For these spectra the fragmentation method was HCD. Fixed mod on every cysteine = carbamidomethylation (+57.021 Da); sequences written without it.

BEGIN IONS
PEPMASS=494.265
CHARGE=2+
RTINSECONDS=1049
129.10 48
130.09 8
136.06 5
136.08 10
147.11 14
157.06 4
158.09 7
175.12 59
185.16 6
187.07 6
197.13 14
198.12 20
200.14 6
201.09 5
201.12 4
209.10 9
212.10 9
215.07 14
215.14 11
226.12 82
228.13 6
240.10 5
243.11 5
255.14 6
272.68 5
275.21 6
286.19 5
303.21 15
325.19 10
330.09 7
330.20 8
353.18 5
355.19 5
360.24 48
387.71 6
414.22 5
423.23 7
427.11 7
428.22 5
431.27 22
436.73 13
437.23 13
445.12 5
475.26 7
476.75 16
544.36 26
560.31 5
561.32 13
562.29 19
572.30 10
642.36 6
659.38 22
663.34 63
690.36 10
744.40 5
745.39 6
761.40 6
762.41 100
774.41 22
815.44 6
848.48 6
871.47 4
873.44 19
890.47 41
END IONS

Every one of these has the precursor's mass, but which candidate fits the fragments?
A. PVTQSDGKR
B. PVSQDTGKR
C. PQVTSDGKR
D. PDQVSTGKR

Answer: C
Totals of matched b and y ions: 8 for A, 5 for B, 10 for C and 4 for D.

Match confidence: very high
Explained peaks:
762.41 → y7
226.12 → b2
663.34 → y6
175.12 → y1
360.24 → y3
890.47 → y8
198.12 → a2
562.29 → y5
873.44 → y8-NH3
303.21 → y2
436.73 → y8-H2O++
437.23 → y8-NH3++
325.19 → b3
158.09 → y1-NH3
475.26 → y4
200.14 → int QV-CO
228.13 → int QV
745.39 → y7-NH3
286.19 → y2-NH3
744.40 → y7-H2O
201.12 → int VT